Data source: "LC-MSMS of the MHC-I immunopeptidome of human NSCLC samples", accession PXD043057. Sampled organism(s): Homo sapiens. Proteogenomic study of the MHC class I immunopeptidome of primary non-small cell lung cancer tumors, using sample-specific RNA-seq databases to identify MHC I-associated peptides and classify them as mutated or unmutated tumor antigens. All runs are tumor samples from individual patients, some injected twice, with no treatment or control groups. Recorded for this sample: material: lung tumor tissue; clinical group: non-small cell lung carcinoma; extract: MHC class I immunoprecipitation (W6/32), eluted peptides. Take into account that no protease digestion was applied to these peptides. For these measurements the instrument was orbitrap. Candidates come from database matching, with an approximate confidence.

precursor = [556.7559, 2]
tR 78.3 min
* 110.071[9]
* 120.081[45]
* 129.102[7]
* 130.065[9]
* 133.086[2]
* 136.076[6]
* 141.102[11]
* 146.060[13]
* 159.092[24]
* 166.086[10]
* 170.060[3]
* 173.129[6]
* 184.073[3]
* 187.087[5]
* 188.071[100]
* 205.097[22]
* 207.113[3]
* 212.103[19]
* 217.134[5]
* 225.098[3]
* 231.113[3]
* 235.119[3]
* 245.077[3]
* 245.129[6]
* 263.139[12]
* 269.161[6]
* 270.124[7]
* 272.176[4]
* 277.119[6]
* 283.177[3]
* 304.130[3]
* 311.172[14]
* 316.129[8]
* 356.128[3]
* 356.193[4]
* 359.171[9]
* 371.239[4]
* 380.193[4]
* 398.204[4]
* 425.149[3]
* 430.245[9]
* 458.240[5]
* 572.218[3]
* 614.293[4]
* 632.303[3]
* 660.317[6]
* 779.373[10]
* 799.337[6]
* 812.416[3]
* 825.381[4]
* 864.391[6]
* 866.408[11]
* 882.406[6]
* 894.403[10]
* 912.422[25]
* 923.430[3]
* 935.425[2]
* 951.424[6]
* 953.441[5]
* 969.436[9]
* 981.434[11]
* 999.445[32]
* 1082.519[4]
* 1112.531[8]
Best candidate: FPNVSSFEW
Chance of being right: 0.99
Modifications: none
Theoretical neutral mass: 1111.4975 Da
Bonds covered: 6 of 8
Source protein: Prolyl endopeptidase-like (PREPL, Q4J6C6)
Taxon: Homo sapiens
Observed mass: 1111.497 Da
Order taken from the database: F1-P2
Assignments:
* 110.071[9] = unknown
* 120.081[45] = immonium F
* 129.102[7] = unknown
* 130.065[9] = unknown
* 133.086[2] = unknown
* 136.076[6] = unknown
* 141.102[11] = unknown
* 146.060[13] = unknown
* 159.092[24] = immonium W
* 166.086[10] = unknown
* 170.060[3] = unknown
* 173.129[6] = unknown
* 184.073[3] = unknown
* 187.087[5] = y1-H2O
* 188.071[100] = unknown
* 205.097[22] = y1
* 207.113[3] = unknown
* 212.103[19] = unknown
* 217.134[5] = a2
* 225.098[3] = unknown
* 231.113[3] = unknown
* 235.119[3] = unknown
* 245.077[3] = unknown
* 245.129[6] = b2
* 263.139[12] = unknown
* 269.161[6] = unknown
* 270.124[7] = unknown
* 272.176[4] = unknown
* 277.119[6] = unknown
* 283.177[3] = unknown
* 304.130[3] = unknown
* 311.172[14] = int(PNV)
* 316.129[8] = y2-H2O
* 356.128[3] = unknown
* 356.193[4] = unknown
* 359.171[9] = b3
* 371.239[4] = unknown
* 380.193[4] = unknown
* 398.204[4] = int(PNVS)
* 425.149[3] = unknown
* 430.245[9] = a4
* 458.240[5] = b4
* 572.218[3] = unknown
* 614.293[4] = b6-H2O
* 632.303[3] = b6
* 660.317[6] = unknown
* 779.373[10] = b7
* 799.337[6] = unknown
* 812.416[3] = unknown
* 825.381[4] = unknown
* 864.391[6] = unknown
* 866.408[11] = unknown
* 882.406[6] = unknown
* 894.403[10] = unknown
* 912.422[25] = unknown
* 923.430[3] = unknown
* 935.425[2] = unknown
* 951.424[6] = unknown
* 953.441[5] = unknown
* 969.436[9] = unknown
* 981.434[11] = unknown
* 999.445[32] = unknown
* 1082.519[4] = unknown
* 1112.531[8] = unknown